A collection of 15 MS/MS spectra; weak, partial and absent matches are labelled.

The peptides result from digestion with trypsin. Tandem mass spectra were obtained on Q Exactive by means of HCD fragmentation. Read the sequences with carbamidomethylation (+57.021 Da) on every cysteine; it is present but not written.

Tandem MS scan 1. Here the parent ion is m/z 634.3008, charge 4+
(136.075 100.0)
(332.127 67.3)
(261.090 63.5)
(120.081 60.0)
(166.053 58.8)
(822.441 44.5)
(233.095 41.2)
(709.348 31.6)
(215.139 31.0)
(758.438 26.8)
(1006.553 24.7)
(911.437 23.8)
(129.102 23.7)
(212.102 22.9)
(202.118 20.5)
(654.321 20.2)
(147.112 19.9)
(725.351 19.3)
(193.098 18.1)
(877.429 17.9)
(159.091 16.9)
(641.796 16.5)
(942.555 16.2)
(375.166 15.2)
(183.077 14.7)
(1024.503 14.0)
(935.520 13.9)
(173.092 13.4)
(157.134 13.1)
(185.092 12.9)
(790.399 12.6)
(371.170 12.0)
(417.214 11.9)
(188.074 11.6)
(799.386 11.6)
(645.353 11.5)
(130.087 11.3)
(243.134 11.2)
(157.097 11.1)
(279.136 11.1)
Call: EAGYPNGFTTTLWSSHNHSTAQK
Match probability: 60%
Observed mass: 2533.174 Da
Matched peaks:
  120.081 imm. F
  129.102 y1-H2O
  130.087 y1-NH3
  136.075 imm. Y
  147.112 y1
  159.091 imm. W
  173.092 a2
  183.077 b2-H2O
  375.166 internal YPN
  641.796 y11(2+)
  654.321 y6-NH3
  790.399 y14-H2O(2+)
  799.386 y14(2+)

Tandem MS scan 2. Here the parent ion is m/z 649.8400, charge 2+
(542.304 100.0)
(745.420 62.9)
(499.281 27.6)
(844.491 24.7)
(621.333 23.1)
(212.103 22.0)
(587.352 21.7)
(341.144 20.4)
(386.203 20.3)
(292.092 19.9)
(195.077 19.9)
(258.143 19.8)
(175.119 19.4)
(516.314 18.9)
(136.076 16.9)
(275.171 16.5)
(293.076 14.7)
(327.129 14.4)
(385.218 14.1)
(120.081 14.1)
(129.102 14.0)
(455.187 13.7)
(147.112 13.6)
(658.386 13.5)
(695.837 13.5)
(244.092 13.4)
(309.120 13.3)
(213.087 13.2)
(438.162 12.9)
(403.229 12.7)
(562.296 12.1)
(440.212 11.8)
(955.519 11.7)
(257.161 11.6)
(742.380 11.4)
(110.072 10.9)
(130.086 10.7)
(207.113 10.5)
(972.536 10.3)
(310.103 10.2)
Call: NPDQVSAALQQK
Match probability: 99%
Calculated mass: 1297.6626 Da | Observed mass: 1297.665 Da | Stretches of unproven order: N1-P2
Matched peaks:
  129.102 y1-H2O
  130.086 y1-NH3
  147.112 y1
  195.077 b2-NH3
  212.103 b2
  213.087 internal PD
  244.092 internal DQ
  257.161 y2-H2O
  258.143 y2-NH3
  275.171 y2
  309.120 b3-H2O
  310.103 b3-NH3
  327.129 b3
  341.144 internal PDQ
  385.218 y3-H2O
  386.203 y3-NH3
  403.229 y3
  438.162 b4-NH3
  440.212 internal PDQV
  455.187 b4
  499.281 y4-NH3
  516.314 y4
  587.352 y5
  658.386 y6
  745.420 y7
  844.491 y8
  955.519 y9-NH3
  972.536 y9

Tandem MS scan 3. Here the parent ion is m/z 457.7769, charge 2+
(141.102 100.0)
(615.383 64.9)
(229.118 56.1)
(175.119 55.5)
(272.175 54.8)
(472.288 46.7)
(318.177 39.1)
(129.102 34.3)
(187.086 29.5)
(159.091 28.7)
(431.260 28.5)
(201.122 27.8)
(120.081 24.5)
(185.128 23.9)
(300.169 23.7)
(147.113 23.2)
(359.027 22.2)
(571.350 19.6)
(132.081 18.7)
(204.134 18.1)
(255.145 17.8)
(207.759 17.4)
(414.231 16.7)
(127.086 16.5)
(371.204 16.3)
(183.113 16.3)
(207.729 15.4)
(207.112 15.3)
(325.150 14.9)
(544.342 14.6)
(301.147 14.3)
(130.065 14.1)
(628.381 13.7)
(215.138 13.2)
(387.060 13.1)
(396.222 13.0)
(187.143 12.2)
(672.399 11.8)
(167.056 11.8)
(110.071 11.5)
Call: LWALLNGK
Match probability: 99%
Calculated mass: 913.5385 Da | Observed mass: 913.539 Da | Stretches of unproven order: L1-W2
Matched peaks:
  129.102 y1-H2O
  147.113 y1
  159.091 imm. W
  204.134 y2
  272.175 a2
  300.169 b2
  301.147 y3-NH3
  318.177 y3
  371.204 b3
  414.231 y4-NH3
  431.260 y4
  544.342 y5
  615.383 y6

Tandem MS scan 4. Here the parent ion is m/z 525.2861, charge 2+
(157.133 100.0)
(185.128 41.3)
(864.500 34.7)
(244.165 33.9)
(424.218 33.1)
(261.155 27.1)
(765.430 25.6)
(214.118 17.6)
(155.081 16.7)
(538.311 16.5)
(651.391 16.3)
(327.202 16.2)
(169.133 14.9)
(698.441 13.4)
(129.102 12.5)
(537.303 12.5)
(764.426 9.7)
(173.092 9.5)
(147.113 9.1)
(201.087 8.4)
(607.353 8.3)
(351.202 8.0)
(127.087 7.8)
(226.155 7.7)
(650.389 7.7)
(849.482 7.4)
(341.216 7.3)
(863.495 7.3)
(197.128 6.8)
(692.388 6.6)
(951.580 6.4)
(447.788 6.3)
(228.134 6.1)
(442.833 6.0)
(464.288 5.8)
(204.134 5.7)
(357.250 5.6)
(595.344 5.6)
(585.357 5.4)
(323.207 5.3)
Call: AEELTAFLR
Match probability: 90%
Calculated mass: 1048.5553 Da | Observed mass: 1048.558 Da | Stretches of unproven order: A1-E2, E3-L4, T5-R9
Matched peaks:
  173.092 a2
  201.087 b2
  607.353 y5
  849.482 y7

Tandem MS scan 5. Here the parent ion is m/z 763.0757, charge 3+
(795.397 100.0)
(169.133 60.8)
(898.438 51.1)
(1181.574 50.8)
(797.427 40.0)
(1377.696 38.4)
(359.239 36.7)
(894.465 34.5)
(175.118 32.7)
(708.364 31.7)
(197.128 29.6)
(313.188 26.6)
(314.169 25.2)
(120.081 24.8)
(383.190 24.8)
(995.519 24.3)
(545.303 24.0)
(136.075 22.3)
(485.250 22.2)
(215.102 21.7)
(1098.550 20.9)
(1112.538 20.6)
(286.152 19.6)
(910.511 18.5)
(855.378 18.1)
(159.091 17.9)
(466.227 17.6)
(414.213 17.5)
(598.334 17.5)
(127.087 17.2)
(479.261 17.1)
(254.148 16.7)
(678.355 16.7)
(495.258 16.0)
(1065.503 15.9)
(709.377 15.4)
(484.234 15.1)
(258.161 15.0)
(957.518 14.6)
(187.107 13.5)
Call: VWQALQAIPVGETVSYADIAR
Match probability: 99%
Calculated mass: 2286.2008 Da | Observed mass: 2286.205 Da | Stretches of unproven order: V1-W2, Q6-A7, P9-V10, G11-E12, A17-D18, I19-A20
Matched peaks:
  136.075 imm. Y
  159.091 imm. W
  169.133 internal PV-CO
  175.118 y1
  187.107 internal VS
  197.128 internal PV
  254.148 internal PVG
  258.161 a2
  286.152 b2
  313.188 internal QAL
  359.239 y3
  383.190 internal PVGE
  414.213 b3
  485.250 b4
  545.303 y5
  598.334 b5
  708.364 y6
  795.397 y7
  797.427 b7
  894.465 y8
  910.511 b8
  995.519 y9
  1181.574 y11
  1377.696 y13

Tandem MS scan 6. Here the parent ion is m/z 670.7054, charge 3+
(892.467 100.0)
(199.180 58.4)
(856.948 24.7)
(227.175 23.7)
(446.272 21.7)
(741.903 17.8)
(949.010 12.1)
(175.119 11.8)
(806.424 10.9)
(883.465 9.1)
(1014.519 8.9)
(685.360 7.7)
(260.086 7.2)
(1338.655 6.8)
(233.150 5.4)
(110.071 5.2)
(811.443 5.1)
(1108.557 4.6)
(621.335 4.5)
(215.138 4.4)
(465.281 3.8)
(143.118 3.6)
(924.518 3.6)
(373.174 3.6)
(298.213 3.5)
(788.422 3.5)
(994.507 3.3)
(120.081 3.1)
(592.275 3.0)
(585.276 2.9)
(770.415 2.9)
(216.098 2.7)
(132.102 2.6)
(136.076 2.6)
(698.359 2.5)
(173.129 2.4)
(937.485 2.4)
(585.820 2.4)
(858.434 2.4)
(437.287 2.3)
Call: IIATELQARPEQVDSAIR
Match probability: 99%
Calculated mass: 2009.0906 Da | Observed mass: 2009.094 Da | Stretches of unproven order: P10-E11, Q12-D14, S15-I17
Matched peaks:
  175.119 y1
  199.180 a2
  227.175 b2
  298.213 b3
  373.174 internal VDSA
  446.272 y4
  585.820 y10(2+)
  621.335 y11(2+)
  685.360 y12(2+)
  741.903 y13(2+)
  770.415 y7-H2O
  788.422 y7
  806.424 y14(2+)
  856.948 y15(2+)
  883.465 y16-H2O(2+)
  892.467 y16(2+)
  949.010 y17(2+)
  1014.519 y9

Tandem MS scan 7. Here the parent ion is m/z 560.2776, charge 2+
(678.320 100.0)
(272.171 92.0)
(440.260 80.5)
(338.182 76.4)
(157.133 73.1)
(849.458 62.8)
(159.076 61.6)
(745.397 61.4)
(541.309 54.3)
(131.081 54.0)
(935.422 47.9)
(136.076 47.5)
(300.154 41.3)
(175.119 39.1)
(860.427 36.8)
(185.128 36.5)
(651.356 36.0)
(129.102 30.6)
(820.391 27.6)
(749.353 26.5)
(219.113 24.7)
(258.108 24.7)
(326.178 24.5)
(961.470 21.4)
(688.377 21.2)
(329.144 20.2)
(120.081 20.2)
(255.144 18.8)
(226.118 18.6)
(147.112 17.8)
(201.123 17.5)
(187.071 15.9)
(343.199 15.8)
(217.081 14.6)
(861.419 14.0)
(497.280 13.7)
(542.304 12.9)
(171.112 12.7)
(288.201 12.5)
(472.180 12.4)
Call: ALDAAPQDYR
Match probability: 99%
Calculated mass: 1118.5356 Da | Observed mass: 1118.541 Da | Stretches of unproven order: A1-L2, P6-D8
Matched peaks:
  136.076 imm. Y
  157.133 a2
  175.119 y1
  185.128 b2
  258.108 internal DAA
  300.154 b3
  338.182 y2
  678.320 y5
  749.353 y6
  820.391 y7
  935.422 y8

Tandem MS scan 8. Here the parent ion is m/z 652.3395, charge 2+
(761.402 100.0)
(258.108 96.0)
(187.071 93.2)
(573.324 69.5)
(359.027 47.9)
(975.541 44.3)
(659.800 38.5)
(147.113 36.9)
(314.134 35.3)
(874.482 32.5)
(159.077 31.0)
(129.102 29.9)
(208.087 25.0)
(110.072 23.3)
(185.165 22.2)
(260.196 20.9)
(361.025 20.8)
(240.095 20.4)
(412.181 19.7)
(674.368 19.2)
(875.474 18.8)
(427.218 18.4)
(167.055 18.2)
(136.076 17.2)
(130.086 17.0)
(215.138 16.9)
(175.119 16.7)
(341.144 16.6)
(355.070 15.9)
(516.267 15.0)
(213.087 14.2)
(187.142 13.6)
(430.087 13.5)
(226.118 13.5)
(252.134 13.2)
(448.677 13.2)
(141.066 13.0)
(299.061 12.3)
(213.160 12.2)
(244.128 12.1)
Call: GEAATISTPTDIK
Match probability: 99%
Calculated mass: 1302.6667 Da | Observed mass: 1302.664 Da | Stretches of unproven order: G1-E2, P9-D11
Matched peaks:
  129.102 y1-H2O
  130.086 y1-NH3
  147.113 y1
  159.077 a2
  187.071 b2
  187.142 internal TI-CO
  215.138 internal TI
  226.118 internal AAT-H2O
  240.095 b3-H2O
  244.128 internal AAT
  258.108 b3
  260.196 y2
  314.134 internal PTD
  412.181 b5-H2O
  427.218 internal PTDI
  573.324 y5
  674.368 y6
  761.402 y7
  874.482 y8
  975.541 y9

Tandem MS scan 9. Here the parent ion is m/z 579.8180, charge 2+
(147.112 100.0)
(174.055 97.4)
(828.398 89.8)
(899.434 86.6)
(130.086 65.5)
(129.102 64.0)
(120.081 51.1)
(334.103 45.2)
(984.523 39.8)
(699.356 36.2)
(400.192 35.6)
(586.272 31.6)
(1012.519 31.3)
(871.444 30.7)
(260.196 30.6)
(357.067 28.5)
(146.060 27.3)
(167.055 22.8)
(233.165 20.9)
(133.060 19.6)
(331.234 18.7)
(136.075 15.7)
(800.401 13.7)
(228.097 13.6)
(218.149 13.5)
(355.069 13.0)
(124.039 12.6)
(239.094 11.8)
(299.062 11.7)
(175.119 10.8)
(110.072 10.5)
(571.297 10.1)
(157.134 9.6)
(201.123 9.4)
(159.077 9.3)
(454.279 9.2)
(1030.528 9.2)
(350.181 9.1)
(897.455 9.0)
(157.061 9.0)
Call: RQDWLEALK
Match probability: 99%
Calculated mass: 1157.6193 Da | Observed mass: 1157.621 Da | Stretches of unproven order: R1-D3
Matched peaks:
  129.102 y1-H2O
  130.086 y1-NH3
  147.112 y1
  260.196 y2
  331.234 y3
  350.181 b5(2+)
  400.192 b3
  571.297 precursor-NH3(2+)
  586.272 b4
  699.356 b5
  800.401 a6
  828.398 b6
  871.444 a7
  899.434 b7
  984.523 a8
  1012.519 b8

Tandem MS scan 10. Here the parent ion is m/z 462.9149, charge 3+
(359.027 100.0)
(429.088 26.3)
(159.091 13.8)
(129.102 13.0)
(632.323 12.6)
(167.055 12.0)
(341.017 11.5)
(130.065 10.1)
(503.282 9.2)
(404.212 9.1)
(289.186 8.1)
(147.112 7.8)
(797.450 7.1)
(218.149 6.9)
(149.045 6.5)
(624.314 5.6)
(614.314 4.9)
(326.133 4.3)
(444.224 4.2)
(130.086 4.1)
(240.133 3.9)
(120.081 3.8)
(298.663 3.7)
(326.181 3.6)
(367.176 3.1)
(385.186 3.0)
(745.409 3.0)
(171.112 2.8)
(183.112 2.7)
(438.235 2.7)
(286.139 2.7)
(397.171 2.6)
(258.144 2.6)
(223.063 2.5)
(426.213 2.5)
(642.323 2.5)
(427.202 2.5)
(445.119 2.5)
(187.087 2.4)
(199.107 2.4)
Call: EKPTWLEVDAAK
Match probability: 99%
Calculated mass: 1385.7191 Da | Observed mass: 1385.723 Da | Stretches of unproven order: E1-K2, P3-W5
Matched peaks:
  129.102 y1-H2O
  130.086 y1-NH3
  147.112 y1
  159.091 imm. W
  218.149 y2
  240.133 b2-H2O
  258.144 b2
  286.139 internal VDA
  289.186 y3
  367.176 internal PTW-H2O
  385.186 internal PTW
  404.212 y4
  438.235 b4-H2O
  503.282 y5
  614.314 y6-H2O
  624.314 b5-H2O
  632.323 y6
  642.323 b5
  745.409 y7

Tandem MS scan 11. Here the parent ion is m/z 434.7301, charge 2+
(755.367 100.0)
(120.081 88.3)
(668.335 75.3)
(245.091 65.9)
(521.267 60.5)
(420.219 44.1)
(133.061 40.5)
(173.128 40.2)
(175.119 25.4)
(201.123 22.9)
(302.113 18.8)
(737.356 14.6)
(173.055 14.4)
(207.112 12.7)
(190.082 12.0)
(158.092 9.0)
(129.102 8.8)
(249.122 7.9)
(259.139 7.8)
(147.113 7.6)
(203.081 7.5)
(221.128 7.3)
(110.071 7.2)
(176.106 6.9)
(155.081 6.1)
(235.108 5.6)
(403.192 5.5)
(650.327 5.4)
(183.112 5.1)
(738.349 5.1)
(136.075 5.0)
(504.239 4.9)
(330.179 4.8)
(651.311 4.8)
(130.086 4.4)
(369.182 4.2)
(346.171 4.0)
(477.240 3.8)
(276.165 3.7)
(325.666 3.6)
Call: ISFTGSTR
Match probability: 99%
Calculated mass: 867.4450 Da | Protein's organism: Verticillium dahliae | Observed mass: 867.446 Da | Stretches of unproven order: G5-S6
Matched peaks:
  120.081 imm. F
  158.092 y1-NH3
  173.128 a2
  175.119 y1
  183.112 b2-H2O
  201.123 b2
  207.112 internal SF-CO
  221.128 internal FT-CO
  235.108 internal SF
  249.122 internal FT
  259.139 y2-NH3
  276.165 y2
  325.666 y6-H2O(2+)
  330.179 b3-H2O
  346.171 y3-NH3
  369.182 y7-H2O(2+)
  403.192 y4-NH3
  420.219 y4
  504.239 y5-NH3
  521.267 y5
  650.327 y6-H2O
  651.311 y6-NH3
  668.335 y6
  737.356 y7-H2O
  755.367 y7

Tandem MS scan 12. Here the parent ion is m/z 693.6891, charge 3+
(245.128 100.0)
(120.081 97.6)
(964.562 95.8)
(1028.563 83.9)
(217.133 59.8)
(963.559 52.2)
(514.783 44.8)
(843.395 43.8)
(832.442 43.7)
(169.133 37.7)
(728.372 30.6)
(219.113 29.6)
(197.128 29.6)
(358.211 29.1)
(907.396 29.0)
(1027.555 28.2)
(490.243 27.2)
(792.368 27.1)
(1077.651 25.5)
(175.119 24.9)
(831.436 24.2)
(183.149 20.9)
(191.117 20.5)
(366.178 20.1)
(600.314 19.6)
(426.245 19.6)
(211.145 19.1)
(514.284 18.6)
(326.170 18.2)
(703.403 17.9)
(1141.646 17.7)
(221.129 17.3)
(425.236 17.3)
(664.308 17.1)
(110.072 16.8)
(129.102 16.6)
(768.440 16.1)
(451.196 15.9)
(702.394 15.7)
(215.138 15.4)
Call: FALNGALTIGTLDGANVEM[Oxidation]R
Match probability: 90%
Calculated mass: 2078.0466 Da | Observed mass: 2078.045 Da | Stretches of unproven order: F1-A2, L3-L12, G14-A15, N16-V17, E18-M19
Matched peaks:
  120.081 imm. F
  175.119 y1
  191.117 a2
  219.113 b2
  451.196 y3
  600.314 y5-CH4SO
  664.308 y5
  728.372 y7-CH4SO
  792.368 y7
  843.395 y8-CH4SO
  907.396 y8

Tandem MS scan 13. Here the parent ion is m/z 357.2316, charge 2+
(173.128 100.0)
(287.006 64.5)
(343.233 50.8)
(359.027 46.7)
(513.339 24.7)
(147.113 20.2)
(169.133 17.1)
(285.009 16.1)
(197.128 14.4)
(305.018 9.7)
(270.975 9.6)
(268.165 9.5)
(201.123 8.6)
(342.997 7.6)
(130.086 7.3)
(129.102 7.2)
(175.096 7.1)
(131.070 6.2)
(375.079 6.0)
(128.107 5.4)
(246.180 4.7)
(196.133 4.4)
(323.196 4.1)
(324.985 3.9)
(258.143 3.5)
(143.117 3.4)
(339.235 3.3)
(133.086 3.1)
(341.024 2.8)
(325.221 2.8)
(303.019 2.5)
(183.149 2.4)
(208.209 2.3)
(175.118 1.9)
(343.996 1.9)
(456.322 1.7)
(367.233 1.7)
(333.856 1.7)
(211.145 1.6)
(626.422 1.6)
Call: SLGLPVK
Match probability: 99%
Calculated mass: 712.4483 Da | Observed mass: 712.449 Da | Stretches of unproven order: none
Matched peaks:
  129.102 y1-H2O
  130.086 y1-NH3
  147.113 y1
  169.133 internal PV-CO
  173.128 a2
  183.149 internal LP-CO
  197.128 internal PV
  201.123 b2
  211.145 internal LP
  246.180 y2
  258.143 b3
  268.165 internal GLP
  325.221 y3-H2O
  343.233 y3
  367.233 internal GLPV
  456.322 y4
  513.339 y5
  626.422 y6

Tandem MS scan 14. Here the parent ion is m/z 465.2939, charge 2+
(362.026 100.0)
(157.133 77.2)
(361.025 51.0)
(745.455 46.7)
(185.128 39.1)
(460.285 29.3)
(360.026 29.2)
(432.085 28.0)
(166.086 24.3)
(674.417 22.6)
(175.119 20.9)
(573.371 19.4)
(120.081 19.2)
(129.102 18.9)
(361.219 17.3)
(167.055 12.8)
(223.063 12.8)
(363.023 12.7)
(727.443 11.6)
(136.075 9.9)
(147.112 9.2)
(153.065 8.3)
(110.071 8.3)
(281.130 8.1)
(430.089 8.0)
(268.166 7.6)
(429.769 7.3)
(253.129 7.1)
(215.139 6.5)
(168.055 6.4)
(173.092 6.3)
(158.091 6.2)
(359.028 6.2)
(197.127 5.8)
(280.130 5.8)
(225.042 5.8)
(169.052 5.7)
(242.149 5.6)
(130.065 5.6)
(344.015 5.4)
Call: ALATLVVSR
Match probability: 99%
Calculated mass: 928.5706 Da | Observed mass: 928.573 Da | Stretches of unproven order: V7-S8
Matched peaks:
  157.133 a2
  158.091 y1-NH3
  173.092 internal AT
  175.119 y1
  185.128 b2
  197.127 internal TL-H2O
  215.139 internal TL
  361.219 y3
  429.769 y8(2+)
  460.285 y4
  573.371 y5
  674.417 y6
  727.443 y7-H2O
  745.455 y7

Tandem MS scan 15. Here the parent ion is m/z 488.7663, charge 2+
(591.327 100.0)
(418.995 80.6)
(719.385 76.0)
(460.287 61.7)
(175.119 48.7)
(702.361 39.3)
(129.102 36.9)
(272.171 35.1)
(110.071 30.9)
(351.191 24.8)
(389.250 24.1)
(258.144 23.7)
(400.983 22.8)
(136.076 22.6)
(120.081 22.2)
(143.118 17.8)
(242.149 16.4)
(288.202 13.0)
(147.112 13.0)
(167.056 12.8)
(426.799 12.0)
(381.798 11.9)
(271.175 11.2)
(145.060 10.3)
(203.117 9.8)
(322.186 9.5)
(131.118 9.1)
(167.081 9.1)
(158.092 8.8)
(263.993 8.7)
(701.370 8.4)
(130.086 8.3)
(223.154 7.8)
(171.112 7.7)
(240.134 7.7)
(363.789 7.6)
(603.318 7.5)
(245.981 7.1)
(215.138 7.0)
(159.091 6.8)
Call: SGLQMATLR
Match probability: 99%
Calculated mass: 975.5172 Da | Observed mass: 975.518 Da | Stretches of unproven order: S1-G2
Matched peaks:
  143.118 internal GL-CO
  145.060 b2
  158.092 y1-NH3
  171.112 internal GL
  175.119 y1
  215.138 internal TL
  240.134 b3-H2O
  242.149 internal LQ
  258.144 b3
  271.175 y2-NH3
  288.202 y2
  351.191 y6-H2O(2+)
  389.250 y3
  460.287 y4
  591.327 y5
  701.370 y6-H2O
  702.361 y6-NH3
  719.385 y6